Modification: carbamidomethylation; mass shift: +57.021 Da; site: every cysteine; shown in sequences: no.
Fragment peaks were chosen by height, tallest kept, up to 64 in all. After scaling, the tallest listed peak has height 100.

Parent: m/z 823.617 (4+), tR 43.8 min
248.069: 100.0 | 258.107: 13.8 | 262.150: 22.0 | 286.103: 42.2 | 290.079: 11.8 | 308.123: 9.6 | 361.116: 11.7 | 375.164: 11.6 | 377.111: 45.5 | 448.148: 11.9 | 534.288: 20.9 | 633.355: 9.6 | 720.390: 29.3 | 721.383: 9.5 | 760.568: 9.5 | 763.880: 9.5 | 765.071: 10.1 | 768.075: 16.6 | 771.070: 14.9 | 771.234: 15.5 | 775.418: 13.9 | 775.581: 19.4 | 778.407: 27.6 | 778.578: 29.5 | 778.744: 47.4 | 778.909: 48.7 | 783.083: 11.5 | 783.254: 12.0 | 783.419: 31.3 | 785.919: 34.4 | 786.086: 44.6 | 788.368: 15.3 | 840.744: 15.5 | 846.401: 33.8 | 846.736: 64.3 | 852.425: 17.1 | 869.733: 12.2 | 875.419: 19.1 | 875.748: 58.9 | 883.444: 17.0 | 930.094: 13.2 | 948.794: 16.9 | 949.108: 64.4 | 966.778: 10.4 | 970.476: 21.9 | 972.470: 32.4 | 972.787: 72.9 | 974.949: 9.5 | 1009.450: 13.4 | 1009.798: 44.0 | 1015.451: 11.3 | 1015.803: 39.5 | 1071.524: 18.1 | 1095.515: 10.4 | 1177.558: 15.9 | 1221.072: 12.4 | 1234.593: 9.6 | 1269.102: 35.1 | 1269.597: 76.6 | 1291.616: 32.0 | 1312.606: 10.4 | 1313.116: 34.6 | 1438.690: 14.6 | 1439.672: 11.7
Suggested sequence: SCEAGYSPSYK[+114.0429]EDKHFGYTSYSVSNSVK [moderate, 75%]; SCEAGYSPSYKEDK[+114.0429]HFGYTSYSVSNSVK [very low, 20%]
Localization is not certain.
Measured neutral mass: 3290.439 Da
Fragment annotation under the best match:
248.069: b2
258.107: EAG internal
308.123: GYS internal
361.116: CEA internal
377.111: b3
448.148: b4
534.288: y5
633.355: y6
720.390: y7
788.368: y14 2+
846.401: y21 3+
846.736: y21 3+ iso1
852.425: y15 2+
875.419: y22 3+
883.444: y8
970.476: y9
972.470: y25 3+
1015.451: y26 3+
1071.524: y10
1095.515: y18 2+
1234.593: y11
1269.102: y21 2+
1269.597: y21 2+ iso1
1291.616: y12
1312.606: y22 2+
1438.690: y13

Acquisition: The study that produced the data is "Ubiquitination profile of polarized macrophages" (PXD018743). Sampled organism(s): Mus musculus. Enzyme used for proteolysis: trypsin. Acquired on Q Exactive with HCD.